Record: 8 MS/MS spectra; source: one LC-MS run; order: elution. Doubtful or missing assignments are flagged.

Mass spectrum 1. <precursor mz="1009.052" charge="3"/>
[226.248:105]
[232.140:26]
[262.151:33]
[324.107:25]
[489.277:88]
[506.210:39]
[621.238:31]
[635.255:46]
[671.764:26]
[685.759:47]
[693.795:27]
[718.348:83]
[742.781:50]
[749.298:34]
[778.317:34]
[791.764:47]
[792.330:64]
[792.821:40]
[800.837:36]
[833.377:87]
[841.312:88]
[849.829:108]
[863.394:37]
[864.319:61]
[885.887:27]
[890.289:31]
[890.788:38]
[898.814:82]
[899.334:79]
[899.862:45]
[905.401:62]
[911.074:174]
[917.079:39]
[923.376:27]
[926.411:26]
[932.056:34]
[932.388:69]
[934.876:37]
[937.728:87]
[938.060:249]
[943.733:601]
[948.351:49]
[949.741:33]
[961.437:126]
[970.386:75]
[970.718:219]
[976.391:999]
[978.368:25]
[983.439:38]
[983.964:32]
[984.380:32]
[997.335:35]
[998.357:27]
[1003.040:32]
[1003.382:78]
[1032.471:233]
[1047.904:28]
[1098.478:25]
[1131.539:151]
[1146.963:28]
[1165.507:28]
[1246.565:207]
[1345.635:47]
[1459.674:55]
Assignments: 262.151 y2 +SR, 489.277 y4 +LN, 718.348 y6 +ND, 833.377 y7 +D, 961.437 y8 +Q, 1032.471 y9 +A, 1131.539 y10 +V, 1246.565 y11 +D, 1345.635 y12 +V, 1459.674 y13 +N, 863.394 y15^2+ +HE, 1146.963 y20^2+, 324.107 b2 +S(ph)R, 890.289 b14^2+, 997.335 b16^2+ +DV, 926.411 y17-H3PO4^2+, 983.439 y18-H3PO4^2+, 506.210 b4-H3PO4, 635.255 b5-H3PO4, 749.298 b6-H3PO4, 864.319 b7-H3PO4, 978.368 b8-H3PO4, 791.764 b13-H3PO4^2+, 841.312 b14-H3PO4^2+, 898.814 b15-H3PO4^2+, 948.351 b16-H3PO4^2+, 1047.904 b18-H3PO4^2+, 976.391 p-H3PO4^3+, 1003.040 p-H2O^3+, 1003.382 p-NH3^3+, 890.788 b14^2+ 13C
Best hit: S(ph)RS(ph)LENDNGS(ph)HENVDVAQDNDLNSR - almost certain, 98%
Elemental formula: C108H176N39O57P3 | Bond coverage: 13 of 24 | Order not shown by the fragments: S1-R2, S3-E5, N6-S10, H11-E12, N20-D21, L22-N23, S24-R25

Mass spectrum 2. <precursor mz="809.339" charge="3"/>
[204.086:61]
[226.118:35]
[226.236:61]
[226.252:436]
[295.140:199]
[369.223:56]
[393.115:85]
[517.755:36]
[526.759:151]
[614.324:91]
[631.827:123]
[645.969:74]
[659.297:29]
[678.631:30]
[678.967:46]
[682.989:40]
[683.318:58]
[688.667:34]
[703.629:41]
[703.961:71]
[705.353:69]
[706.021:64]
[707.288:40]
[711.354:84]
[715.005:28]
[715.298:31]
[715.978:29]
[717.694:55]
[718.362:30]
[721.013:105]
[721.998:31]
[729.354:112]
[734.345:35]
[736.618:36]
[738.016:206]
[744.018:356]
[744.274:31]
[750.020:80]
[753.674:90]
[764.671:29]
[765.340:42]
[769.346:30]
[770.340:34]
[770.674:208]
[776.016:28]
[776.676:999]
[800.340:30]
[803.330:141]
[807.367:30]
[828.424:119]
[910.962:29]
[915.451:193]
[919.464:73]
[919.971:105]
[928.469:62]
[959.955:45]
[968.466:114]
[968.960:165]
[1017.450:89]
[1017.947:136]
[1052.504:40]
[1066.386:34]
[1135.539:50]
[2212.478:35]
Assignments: 369.223 y3 +PPR, 614.324 y6 +SSA, 729.354 y7 +D, 828.424 y8 +V, 915.451 y9 +S, 1052.504 y10 +H, 526.759 y10^2+, 631.827 y12^2+ +PL, 807.367 y15^2+ +PSS(ph), 1017.450 y18^2+ +PS(ph)R, 678.631 y18^3+, 393.115 b3 +S(ph)PQ, 517.755 y10-H2O^2+, 295.140 b3-H3PO4, 715.298 b6-H3PO4, 707.288 b12-H3PO4^2+, 800.340 b14-H3PO4^2+, 776.676 p-H3PO4^3+, 803.330 p-H2O^3+, 226.118 internal PQ, 678.967 y18^3+ 13C, 1017.947 y18^2+ 13C
Best hit: S(ph)PQPS(ph)RPSS(ph)PLHSVDSSAPPR - more likely than not, 70%; S(ph)PQPS(ph)RPS(ph)SPLHSVDSSAPPR - less likely, 15%

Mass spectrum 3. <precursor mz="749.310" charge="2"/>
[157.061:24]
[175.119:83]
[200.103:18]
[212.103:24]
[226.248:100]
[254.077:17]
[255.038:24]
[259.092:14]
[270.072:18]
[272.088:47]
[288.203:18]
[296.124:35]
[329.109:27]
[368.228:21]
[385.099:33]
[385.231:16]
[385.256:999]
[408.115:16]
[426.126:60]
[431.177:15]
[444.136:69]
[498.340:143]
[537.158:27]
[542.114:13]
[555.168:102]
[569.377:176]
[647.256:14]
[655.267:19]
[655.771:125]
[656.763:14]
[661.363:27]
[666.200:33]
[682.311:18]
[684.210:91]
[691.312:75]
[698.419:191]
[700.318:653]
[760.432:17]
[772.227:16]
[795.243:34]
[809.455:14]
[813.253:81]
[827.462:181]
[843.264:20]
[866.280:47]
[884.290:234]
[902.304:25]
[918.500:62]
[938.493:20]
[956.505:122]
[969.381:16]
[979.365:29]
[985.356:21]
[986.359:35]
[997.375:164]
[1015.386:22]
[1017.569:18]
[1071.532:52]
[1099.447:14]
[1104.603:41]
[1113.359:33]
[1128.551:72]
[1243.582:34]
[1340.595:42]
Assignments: 175.119 y1 +R, 288.203 y2 +L, 385.256 y3 +P, 498.340 y4 +I, 569.377 y5 +A, 698.419 y6 +E, 827.462 y7 +E, 956.505 y8 +E, 1071.532 y9 +D, 1128.551 y10 +G, 1243.582 y11 +D, 255.038 b2 +SS(ph), 542.114 b5 +DGD, 1113.359 b10, 368.228 y3-NH3, 809.455 y7-H2O, 938.493 y8-H2O, 157.061 b2-H3PO4, 272.088 b3-H3PO4, 329.109 b4-H3PO4, 444.136 b5-H3PO4, 902.304 b9-H3PO4, 1015.386 b10-H3PO4, 700.318 p-H3PO4^2+, 259.092 internal EE
Best hit: SS(ph)DGDEEEAIPLR - more likely than not, 70%; S(ph)SDGDEEEAIPLR - less likely, 30%

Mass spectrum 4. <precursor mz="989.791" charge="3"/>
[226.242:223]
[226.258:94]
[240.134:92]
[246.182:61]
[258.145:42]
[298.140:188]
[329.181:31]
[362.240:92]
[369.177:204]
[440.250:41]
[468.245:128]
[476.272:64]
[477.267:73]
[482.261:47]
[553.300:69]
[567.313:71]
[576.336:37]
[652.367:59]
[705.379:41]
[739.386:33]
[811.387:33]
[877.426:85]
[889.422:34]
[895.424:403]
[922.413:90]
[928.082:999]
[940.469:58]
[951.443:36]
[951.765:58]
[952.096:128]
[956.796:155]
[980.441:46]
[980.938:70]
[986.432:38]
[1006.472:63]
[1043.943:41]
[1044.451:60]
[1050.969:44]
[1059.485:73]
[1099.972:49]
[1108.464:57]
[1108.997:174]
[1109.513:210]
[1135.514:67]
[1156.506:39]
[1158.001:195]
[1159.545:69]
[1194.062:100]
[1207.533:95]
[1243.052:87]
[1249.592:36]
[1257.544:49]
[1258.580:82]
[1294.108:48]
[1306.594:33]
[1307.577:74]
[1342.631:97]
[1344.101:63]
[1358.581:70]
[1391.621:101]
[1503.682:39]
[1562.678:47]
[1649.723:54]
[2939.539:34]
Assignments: 362.240 y3 +SKK, 477.267 y4 +D, 576.336 y5 +V, 705.379 y6 +E, 877.426 y8 +GD, 1006.472 y9 +E, 1135.514 y10 +E, 986.432 y17^2+, 1043.943 y18^2+ +D, 1108.464 y19^2+ +E, 1158.001 y20^2+ +V, 1207.533 y21^2+ +V, 1243.052 y22^2+ +A, 1307.577 y23^2+ +E, 1391.621 y25^2+ +PA, 928.082 y25^3+, 951.765 y26^3+ +A, 482.261 b5, 553.300 b6 +A, 652.367 b7 +V, 1503.682 y14-H3PO4, 1059.485 y19-H3PO4^2+, 1194.062 y22-H3PO4^2+, 1258.580 y23-H3PO4^2+, 1294.108 y24-H3PO4^2+, 1342.631 y25-H3PO4^2+, 956.796 p-H3PO4^3+, 240.134 internal APA, 298.140 internal PAE, 369.177 internal APAE, 468.245 internal PAEAV, 567.313 internal PAEAVV, 952.096 y26^3+ 13C, 1044.451 y18^2+ 13C
Best hit: LAPAEAVVEDNQKAS(ph)DIEEGDEVDSKK picked at isotope +1 - almost certain, 99%
Elemental formula: C120H197N32O53P | Bond coverage: 16 of 26 | Order not shown by the fragments: P3-A4, N11-I17, G20-D21, S25-K27

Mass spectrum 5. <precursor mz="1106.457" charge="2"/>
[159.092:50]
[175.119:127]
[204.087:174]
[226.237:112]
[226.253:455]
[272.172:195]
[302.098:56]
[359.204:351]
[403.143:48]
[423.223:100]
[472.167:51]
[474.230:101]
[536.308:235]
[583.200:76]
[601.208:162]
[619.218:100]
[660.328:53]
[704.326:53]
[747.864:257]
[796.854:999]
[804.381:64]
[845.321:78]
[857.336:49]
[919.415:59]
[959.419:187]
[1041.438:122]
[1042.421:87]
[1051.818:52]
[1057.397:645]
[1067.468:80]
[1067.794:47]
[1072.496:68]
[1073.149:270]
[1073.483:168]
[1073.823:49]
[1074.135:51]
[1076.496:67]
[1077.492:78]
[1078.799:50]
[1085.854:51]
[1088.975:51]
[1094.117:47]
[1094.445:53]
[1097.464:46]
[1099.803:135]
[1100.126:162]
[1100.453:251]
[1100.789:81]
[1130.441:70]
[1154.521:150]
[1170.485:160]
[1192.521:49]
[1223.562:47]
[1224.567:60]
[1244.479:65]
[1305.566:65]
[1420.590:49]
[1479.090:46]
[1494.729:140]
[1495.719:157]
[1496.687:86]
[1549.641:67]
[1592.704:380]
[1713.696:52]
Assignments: 175.119 y1 +R, 272.172 y2 +P, 845.321 y6, 1057.397 y8 +PD, 1170.485 y9 +I, 1592.704 y13, 796.854 y13^2+, 302.098 b3 +DGE, 403.143 b4 +T, 619.218 b6 +SE, 1041.438 b10, 1154.521 b11 +I, 959.419 y8-H3PO4, 1494.729 y13-H3PO4, 747.864 y13-H3PO4^2+, 472.167 b5-H2O, 601.208 b6-H2O, 423.223 internal PPEV, 536.308 internal PPEVI, 1495.719 y13-H3PO4 13C
Best hit: DGETSEPPEVIPDYENS(ph)PR picked at isotope +1 - highly likely, 90%
Elemental formula: C90H136N23O40P | Bond coverage: 8 of 18 | Order not shown by the fragments: D1-E3, S5-E6, P7-V10, P12-D13, Y14-S17

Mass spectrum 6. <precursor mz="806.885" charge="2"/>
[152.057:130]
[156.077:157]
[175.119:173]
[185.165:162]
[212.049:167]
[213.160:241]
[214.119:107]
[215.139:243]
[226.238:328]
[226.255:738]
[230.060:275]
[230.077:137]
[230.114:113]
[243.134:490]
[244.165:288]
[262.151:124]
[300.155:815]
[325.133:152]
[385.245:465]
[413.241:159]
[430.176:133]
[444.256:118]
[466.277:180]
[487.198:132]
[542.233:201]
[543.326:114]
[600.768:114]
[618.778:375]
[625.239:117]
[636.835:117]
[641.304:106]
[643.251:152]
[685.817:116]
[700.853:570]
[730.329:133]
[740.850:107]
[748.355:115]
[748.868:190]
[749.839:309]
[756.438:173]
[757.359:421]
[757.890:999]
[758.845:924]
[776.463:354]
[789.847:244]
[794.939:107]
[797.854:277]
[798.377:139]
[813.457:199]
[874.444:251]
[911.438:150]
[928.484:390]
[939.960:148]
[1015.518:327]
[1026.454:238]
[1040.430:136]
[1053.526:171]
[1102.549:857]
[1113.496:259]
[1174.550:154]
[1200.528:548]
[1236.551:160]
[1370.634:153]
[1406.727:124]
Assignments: 175.119 y1 +R, 262.151 y2 +S, 542.233 y4 +S(ph)L, 641.304 y5 +V, 911.438 y9, 1026.454 y10 +N(deam), 1113.496 y11 +S, 1200.528 y12 +S, 600.768 y12^2+, 1370.634 y14 +GI, 685.817 y14^2+, 243.134 b2 +LE, 300.155 b3 +G, 413.241 b4 +I, 444.256 y4-H3PO4, 543.326 y5-H3PO4, 756.438 y8-H3PO4, 813.457 y9-H3PO4, 928.484 y10-H3PO4, 1015.518 y11-H3PO4, 1102.549 y12-H3PO4, 636.835 y14-H3PO4^2+, 1053.526 b12-H2O, 215.139 a2, 385.245 a4, 757.890 p-H3PO4^2+, 798.377 p-NH3^2+, 214.119 internal GGV, 230.077 internal N(deam)GG
Best hit: LEGISSN(deam)GGGVVS(ph)LSR - highly likely, 90%
Elemental formula: C63H110N19O28P | Bond coverage: 10 of 15 | Order not shown by the fragments: L1-E2, G8-V11, S13-L14

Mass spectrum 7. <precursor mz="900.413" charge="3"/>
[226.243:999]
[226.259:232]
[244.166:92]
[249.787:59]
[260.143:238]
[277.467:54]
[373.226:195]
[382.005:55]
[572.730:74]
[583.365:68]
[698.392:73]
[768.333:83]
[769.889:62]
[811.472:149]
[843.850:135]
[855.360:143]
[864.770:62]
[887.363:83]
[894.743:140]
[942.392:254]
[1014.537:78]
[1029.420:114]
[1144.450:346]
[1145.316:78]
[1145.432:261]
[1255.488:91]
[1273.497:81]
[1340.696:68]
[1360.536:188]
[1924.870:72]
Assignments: 244.166 y2 +PK, 768.333 y6, 855.360 y7 +S, 942.392 y8 +S, 1029.420 y9 +S, 1144.450 y10 +N(deam), 572.730 y10^2+, 1273.497 y11 +E, 1360.536 y12 +S, 843.850 y15^2+ +PTQ, 887.363 y16^2+ +S, 260.143 b2 +MK, 373.226 b3 +L, 583.365 b5 +PL, 698.392 b6 +D, 811.472 b7 +I, 1255.488 y11-H2O, 894.743 p-NH3^3+
Best hit: MKLPLDIDSPTQSEN(deam)SSSS(ph)QQTPK - more likely than not, 80%

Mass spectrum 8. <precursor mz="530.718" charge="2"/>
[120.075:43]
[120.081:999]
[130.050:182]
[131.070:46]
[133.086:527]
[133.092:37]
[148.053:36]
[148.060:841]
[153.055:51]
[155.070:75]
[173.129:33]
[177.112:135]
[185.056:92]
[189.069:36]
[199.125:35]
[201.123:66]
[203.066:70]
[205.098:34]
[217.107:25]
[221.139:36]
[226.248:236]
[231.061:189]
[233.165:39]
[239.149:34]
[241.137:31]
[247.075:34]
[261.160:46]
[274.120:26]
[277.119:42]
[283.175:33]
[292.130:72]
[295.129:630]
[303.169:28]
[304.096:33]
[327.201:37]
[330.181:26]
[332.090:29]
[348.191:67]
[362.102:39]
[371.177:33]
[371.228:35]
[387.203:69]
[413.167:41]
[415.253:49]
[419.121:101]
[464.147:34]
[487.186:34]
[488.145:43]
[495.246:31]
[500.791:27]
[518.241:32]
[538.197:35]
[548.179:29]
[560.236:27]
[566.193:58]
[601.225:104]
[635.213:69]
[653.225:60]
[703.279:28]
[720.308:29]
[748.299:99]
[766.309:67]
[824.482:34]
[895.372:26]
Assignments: 148.060 y1 +E, 295.129 y2 +F, 495.246 y4 +SL, 231.061 b2 +DD, 362.102 b3 +M, 419.121 b4 +G, 566.193 b5 +F, 653.225 b6 +S, 766.309 b7 +L, 130.050 y1-H2O, 277.119 y2-H2O, 548.179 b5-H2O, 635.213 b6-H2O, 748.299 b7-H2O, 895.372 b8-H2O, 203.066 a2, 538.197 a5, 173.129 internal SL-CO, 189.069 internal MG, 201.123 internal SL, 205.098 internal GF, 233.165 internal LF-CO, 247.075 internal DM, 261.160 internal LF, 274.120 internal GFS-H2O, 292.130 internal GFS, 304.096 internal DMG, 330.181 internal FSL-H2O, 348.191 internal FSL, 120.081 Imm-F
Best hit: DDMGFSLFE - almost certain, 99%
Elemental formula: C47H65N9O17S | Bond coverage: 7 of 8 | Peptide ends: one end was not made by the enzyme | Order not shown by the fragments: none

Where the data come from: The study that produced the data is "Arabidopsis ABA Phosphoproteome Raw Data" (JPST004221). In terms of species, the sample is from Arabidopsis thaliana. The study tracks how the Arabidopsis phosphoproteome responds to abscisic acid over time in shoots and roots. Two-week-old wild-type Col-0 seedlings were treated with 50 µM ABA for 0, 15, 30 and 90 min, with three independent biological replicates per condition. Recorded for this sample: strain: Col-0; genotype: wild type; material: root; treatment: abscisic acid (ABA); dose: 50 µM; time: 0 min; extract: phosphopeptide enrichment (HAMMOC). Proteolysis was carried out with trypsin. Peptides were fragmented with HCD and the spectra were recorded on Q Exactive.